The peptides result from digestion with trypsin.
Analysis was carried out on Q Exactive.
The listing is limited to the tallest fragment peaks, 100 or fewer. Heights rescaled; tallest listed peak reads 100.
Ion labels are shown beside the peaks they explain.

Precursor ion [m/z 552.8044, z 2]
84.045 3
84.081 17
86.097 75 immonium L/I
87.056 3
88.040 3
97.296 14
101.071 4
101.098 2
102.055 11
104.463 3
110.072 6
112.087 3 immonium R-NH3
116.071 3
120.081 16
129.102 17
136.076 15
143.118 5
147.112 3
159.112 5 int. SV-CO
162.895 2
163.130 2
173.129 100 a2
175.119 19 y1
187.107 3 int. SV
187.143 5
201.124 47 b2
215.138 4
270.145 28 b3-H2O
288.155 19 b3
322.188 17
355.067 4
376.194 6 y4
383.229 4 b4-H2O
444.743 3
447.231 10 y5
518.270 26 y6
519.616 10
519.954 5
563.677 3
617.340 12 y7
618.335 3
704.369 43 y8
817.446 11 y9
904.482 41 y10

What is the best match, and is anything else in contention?
SISISVAAGGSR
Confidence: almost certain

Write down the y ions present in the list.
y1, y4, y5, y6, y7, y8, y9 and y10.

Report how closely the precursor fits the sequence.
Theoretical m/z 552.8040; mass error +0.7 ppm.